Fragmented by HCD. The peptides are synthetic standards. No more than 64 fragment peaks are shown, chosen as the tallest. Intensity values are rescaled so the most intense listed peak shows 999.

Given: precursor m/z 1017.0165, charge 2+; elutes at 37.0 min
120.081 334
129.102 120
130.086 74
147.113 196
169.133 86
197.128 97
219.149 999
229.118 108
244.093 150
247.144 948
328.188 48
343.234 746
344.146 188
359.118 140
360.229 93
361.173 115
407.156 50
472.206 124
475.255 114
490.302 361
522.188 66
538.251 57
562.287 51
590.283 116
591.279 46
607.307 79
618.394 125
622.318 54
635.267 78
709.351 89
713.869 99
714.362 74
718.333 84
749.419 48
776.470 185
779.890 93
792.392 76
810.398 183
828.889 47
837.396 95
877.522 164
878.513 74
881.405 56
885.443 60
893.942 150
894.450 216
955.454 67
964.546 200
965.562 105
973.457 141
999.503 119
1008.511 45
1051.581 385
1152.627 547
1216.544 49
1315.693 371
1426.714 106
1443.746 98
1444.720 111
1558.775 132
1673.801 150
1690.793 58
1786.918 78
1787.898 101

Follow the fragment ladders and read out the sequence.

In neutral form, the 2+ precursor at m/z 1017.0165 has a mass of 2032.018 Da.

Reading from the C-terminal end, the y series starts at water plus a proton (19.018):
y1 147.113: +128.095 = K
y3 343.234: +196.121 = tentatively P + V, order unknown
y4 490.302: +147.068 = F
y5 618.394: +128.092 = K
y7 776.470: +158.076 = tentatively A + S, or G + T, order unknown
y8 877.522: +101.052 = T
y9 964.546: +87.024 = S
y10 1051.581: +87.035 = S
y11 1152.627: +101.046 = T
y12 1315.693: +163.066 = Y
y13 1443.746: +128.053 = Q
y14 1558.775: +115.029 = D
y15 1673.801: +115.026 = D
Final y -> MH+: 359.22 = a gap (residues unknown)

In the b series, reading runs from the N-terminus and begins at a proton (1.007):
b2 247.144: +246.137 = tentatively F + V, order unknown
b3 360.229: +113.085 = L/I
b4 475.255: +115.026 = D
b5 590.283: +115.028 = D
b7 881.405: +291.122 = tentatively Q + Y, order unknown
b? 1690.793: +809.388 = a gap (residues unknown)
Delta mass, final b ion to full peptide (MH+ minus water): 324.22 = a gap (residues unknown)

Sequence with mass gaps: [gap 246.137]LDDQYTSST[gap 158.076]KF[gap 196.121]K. L stands for leucine or isoleucine, which have the same mass.

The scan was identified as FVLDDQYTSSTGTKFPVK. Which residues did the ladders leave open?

246.137: FV, 246.137 by calculation
158.076: GT, 158.069 by calculation
196.121: PV, 196.121 by calculation
Calculated mass 2032.015 Da; observed 2032.018 Da.

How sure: 0.99
Peak annotations:
120.081: imm F
129.102: y1-H2O+
130.086: y1-NH3+
147.113: y1+
169.133: int PV-CO
197.128: int PV
219.149: a2+
229.118: int LD
244.093: int DQ
247.144: b2+
328.188: int VLD
343.234: y3+
344.146: int LDD
359.118: int DDQ
360.229: b3+
407.156: int DQY
472.206: int LDDQ
475.255: b4+
490.302: y4+
562.287: a5+
590.283: b5+
618.394: y5+
713.869: y13-NH3++
776.470: y7+
779.890: y14++
828.889: y15-NH3++
837.396: y15++
877.522: y8+
881.405: b7+
893.942: y16++
894.450: y16++ 13C
964.546: y9+
1008.511: prec-NH3++
1051.581: y10+
1152.627: y11+
1315.693: y12+
1426.714: y13-NH3+
1443.746: y13+
1558.775: y14+
1673.801: y15+
1690.793: b15+